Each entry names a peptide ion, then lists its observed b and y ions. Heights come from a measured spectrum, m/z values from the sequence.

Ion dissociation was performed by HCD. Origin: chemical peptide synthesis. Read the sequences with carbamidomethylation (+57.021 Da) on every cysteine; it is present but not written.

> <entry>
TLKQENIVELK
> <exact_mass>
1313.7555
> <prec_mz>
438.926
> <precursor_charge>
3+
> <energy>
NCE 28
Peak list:
147.113 (int. 24) <y1>
215.139 (int. 24) <b2>
244.658 (int. 5) <y4++>
260.197 (int. 53) <y2>
300.671 (int. 5) <b5++>
301.200 (int. 4) <y5++>
343.234 (int. 1) <b3>
357.693 (int. 17) <b6++>
389.239 (int. 30) <y3>
414.235 (int. 4) <b7++>
471.293 (int. 8) <b4>
488.308 (int. 100) <y4>
550.819 (int. 98) <y9++>
600.335 (int. 16) <b5>
601.392 (int. 24) <y5>
607.361 (int. 21) <y10++>
714.378 (int. 38) <b6>
827.462 (int. 8) <b7>
844.477 (int. 7) <y7>
972.536 (int. 16) <y8>

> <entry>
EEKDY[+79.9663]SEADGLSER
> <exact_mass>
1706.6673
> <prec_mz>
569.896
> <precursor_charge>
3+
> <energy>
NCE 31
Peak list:
175.119 (int. 24) <y1>
304.162 (int. 7) <y2>
391.194 (int. 100) <y3>
504.278 (int. 26) <y4>
561.299 (int. 92) <y5>
676.326 (int. 87) <y6>
747.363 (int. 45) <y7>
832.276 (int. 7) <b6>
961.319 (int. 15) <b7>

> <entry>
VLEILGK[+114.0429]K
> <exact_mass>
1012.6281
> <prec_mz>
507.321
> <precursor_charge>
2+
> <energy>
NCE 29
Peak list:
147.113 (int. 4) <y1>
213.160 (int. 78) <b2>
280.182 (int. 2) <y4++>
336.724 (int. 2) <y5++>
342.202 (int. 50) <b3>
389.251 (int. 12) <y2>
401.245 (int. 2) <y6++>
446.272 (int. 72) <y3>
455.286 (int. 14) <b4>
457.787 (int. 7) <y7++>
559.356 (int. 72) <y4>
568.370 (int. 2) <b5>
672.440 (int. 51) <y5>
801.483 (int. 100) <y6>
914.567 (int. 16) <y7>

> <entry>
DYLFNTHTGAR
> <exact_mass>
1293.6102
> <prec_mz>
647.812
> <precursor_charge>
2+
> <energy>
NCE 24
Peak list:
175.119 (int. 8) <y1>
246.156 (int. 3) <y2>
279.098 (int. 94) <b2>
303.178 (int. 15) <y3>
321.670 (int. 1) <y6++>
378.691 (int. 9) <y7++>
392.182 (int. 68) <b3>
404.225 (int. 25) <y4>
452.225 (int. 62) <y8++>
508.767 (int. 100) <y9++>
539.250 (int. 10) <b4>
541.284 (int. 29) <y5>
590.299 (int. 44) <y10++>
642.332 (int. 36) <y6>
653.293 (int. 3) <b5>
754.341 (int. 5) <b6>
756.375 (int. 68) <y7>
891.400 (int. 6) <b7>
903.443 (int. 71) <y8>
992.447 (int. 5) <b8>
1016.527 (int. 17) <y9>
1120.506 (int. 3) <b10>

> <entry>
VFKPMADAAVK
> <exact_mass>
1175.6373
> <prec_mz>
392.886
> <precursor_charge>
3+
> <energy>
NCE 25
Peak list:
147.113 (int. 7) <y1>
246.181 (int. 3) <y2>
247.144 (int. 3) <b2>
317.218 (int. 4) <y3>
388.255 (int. 9) <y4>
401.710 (int. 27) <y8++>
430.720 (int. 1) <b8++>
465.758 (int. 28) <y9++>
503.282 (int. 10) <y5>
539.292 (int. 23) <y10++>
574.320 (int. 10) <y6>
603.332 (int. 1) <b5>
705.360 (int. 4) <y7>
789.396 (int. 1) <b7>
802.413 (int. 100) <y8>
860.433 (int. 1) <b8>
931.471 (int. 3) <b9>

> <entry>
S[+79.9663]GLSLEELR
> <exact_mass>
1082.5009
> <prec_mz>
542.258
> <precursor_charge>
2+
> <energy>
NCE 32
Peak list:
175.119 (int. 6) <y1>
225.027 (int. 3) <b2>
288.203 (int. 11) <y2>
338.111 (int. 13) <b3>
417.246 (int. 7) <y3>
425.143 (int. 1) <b4>
546.288 (int. 19) <y4>
659.372 (int. 20) <y5>
746.404 (int. 100) <y6>
859.488 (int. 2) <y7>
916.510 (int. 2) <y8>

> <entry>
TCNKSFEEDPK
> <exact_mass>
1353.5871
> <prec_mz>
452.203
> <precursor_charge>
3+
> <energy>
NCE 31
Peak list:
147.113 (int. 15) <y1>
244.166 (int. 100) <y2>
262.086 (int. 10) <b2>
359.193 (int. 1) <y3>
369.666 (int. 1) <b6++>
376.129 (int. 1) <b3>
434.187 (int. 2) <b7++>
488.235 (int. 2) <y4>
504.223 (int. 2) <b4>
556.222 (int. 1) <b9++>
591.255 (int. 4) <b5>
617.278 (int. 4) <y5>
627.277 (int. 3) <y10++>
738.324 (int. 3) <b6>
764.346 (int. 3) <y6>
851.378 (int. 9) <y7>
867.367 (int. 2) <b7>

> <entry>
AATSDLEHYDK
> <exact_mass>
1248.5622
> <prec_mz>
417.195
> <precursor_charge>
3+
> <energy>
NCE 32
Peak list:
143.081 (int. 100) <b2>
147.113 (int. 52) <y1>
244.129 (int. 8) <b3>
262.140 (int. 44) <y2>
281.635 (int. 9) <y4++>
346.156 (int. 4) <y5++>
402.698 (int. 31) <y6++>
425.203 (int. 70) <y3>
460.211 (int. 31) <y7++>
494.722 (int. 12) <b9++>
503.727 (int. 56) <y8++>
554.251 (int. 28) <y9++>
562.262 (int. 90) <y4>
589.770 (int. 3) <y10++>
691.305 (int. 59) <y5>
804.389 (int. 61) <y6>
919.416 (int. 72) <y7>
988.437 (int. 5) <b9>
1006.448 (int. 46) <y8>

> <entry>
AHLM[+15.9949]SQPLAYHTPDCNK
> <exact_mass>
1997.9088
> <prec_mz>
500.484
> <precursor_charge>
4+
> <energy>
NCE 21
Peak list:
209.103 (int. 1) <b2>
235.115 (int. 2) <b4++>
278.631 (int. 4) <b5++>
322.187 (int. 2) <b3>
342.660 (int. 10) <b6++>
391.187 (int. 2) <b7++>
421.186 (int. 1) <y3>
436.190 (int. 1) <y7++>
439.208 (int. 23) <y11+++>
469.223 (int. 12) <b4>
517.722 (int. 2) <y8++>
553.240 (int. 16) <y9++>
556.255 (int. 5) <b5>
580.261 (int. 2) <b15+++>
609.782 (int. 7) <y10++>
633.266 (int. 4) <y5>
658.309 (int. 100) <y11++>
684.313 (int. 11) <b6>
734.314 (int. 2) <y6>
871.373 (int. 2) <y7>

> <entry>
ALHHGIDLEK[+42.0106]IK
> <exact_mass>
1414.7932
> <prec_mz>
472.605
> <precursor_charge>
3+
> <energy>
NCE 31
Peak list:
147.113 (int. 41) <y1>
185.128 (int. 22) <b2>
258.638 (int. 18) <b5++>
260.197 (int. 27) <y2>
280.176 (int. 4) <y4++>
315.180 (int. 12) <b6++>
322.187 (int. 32) <b3>
372.693 (int. 75) <b7++>
429.235 (int. 13) <b8++>
430.302 (int. 64) <y3>
459.246 (int. 17) <b4>
493.756 (int. 4) <b9++>
516.268 (int. 56) <b5>
547.814 (int. 62) <y9++>
559.345 (int. 100) <y4>
616.343 (int. 61) <y10++>
629.352 (int. 16) <b6>
672.429 (int. 63) <y5>
672.885 (int. 7) <y11++>
744.379 (int. 49) <b7>
787.456 (int. 87) <y6>
857.463 (int. 8) <b8>
957.562 (int. 47) <y8>
986.505 (int. 12) <b9>
1094.620 (int. 15) <y9>

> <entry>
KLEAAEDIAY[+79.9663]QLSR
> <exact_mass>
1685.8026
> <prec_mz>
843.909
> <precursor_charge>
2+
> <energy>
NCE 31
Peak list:
175.119 (int. 39) <y1>
242.186 (int. 11) <b2>
262.151 (int. 26) <y2>
371.229 (int. 35) <b3>
375.235 (int. 12) <y3>
442.266 (int. 31) <b4>
503.294 (int. 9) <y4>
513.303 (int. 30) <b5>
642.346 (int. 14) <b6>
746.323 (int. 32) <y5>
757.373 (int. 37) <b7>
817.360 (int. 100) <y6>
870.457 (int. 13) <b8>
930.444 (int. 74) <y7>
1045.471 (int. 78) <y8>
1174.514 (int. 67) <y9>
1184.523 (int. 8) <b10>
1245.551 (int. 96) <y10>
1316.588 (int. 63) <y11>
1445.631 (int. 50) <y12>
1558.715 (int. 24) <y13>